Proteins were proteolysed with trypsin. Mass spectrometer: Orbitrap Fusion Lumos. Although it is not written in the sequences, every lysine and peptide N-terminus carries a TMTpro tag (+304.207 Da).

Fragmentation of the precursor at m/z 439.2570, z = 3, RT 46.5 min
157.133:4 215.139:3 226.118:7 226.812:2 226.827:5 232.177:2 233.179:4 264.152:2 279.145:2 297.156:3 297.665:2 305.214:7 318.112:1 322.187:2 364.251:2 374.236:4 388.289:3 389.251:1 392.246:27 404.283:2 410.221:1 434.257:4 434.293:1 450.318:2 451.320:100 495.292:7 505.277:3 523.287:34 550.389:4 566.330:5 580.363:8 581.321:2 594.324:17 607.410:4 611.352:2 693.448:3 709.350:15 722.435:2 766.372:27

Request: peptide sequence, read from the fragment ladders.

The neutral mass of the precursor (m/z 439.2570, 3+) is 1314.749 Da.

y series (read from the C-terminus; start 19.018, water plus a proton):
y1 451.320: +432.302 = K(+304.21)
y2 550.389: +99.069 = V
y3 607.410: +57.021 = G
y4 722.435: +115.025 = D
Remainder from the last y ion to MH+: 593.32 = a gap (residues unknown)

From a start of one proton (1.007), the b ions read from the N-terminal end:
b1 392.246: +391.239 = S with the terminal +304.21
b2 523.287: +131.041 = M
b3 594.324: +71.037 = A
b4 709.350: +115.026 = D
b5 766.372: +57.022 = G
Between the last b ion and the whole peptide (MH+ - H2O): 531.37 = maybe K(+304.21) + V; order not shown

The match is the peptide SMADGVK. Its calculated mass is 1314.746 Da.

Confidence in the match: 99%
Matched peaks: 451.320 = y(1), 523.287 = b(2), 766.372 = b(5), 392.246 = b(1), 594.324 = b(3), 709.350 = b(4), 305.214 = intact tag, 495.292 = a(2), 566.330 = a(3), 607.410 = y(3), 550.389 = y(2), 505.277 = b(2)-H2O, 364.251 = a(1), 722.435 = y(4), 434.293 = y(1)-NH3, 318.112 = int MAD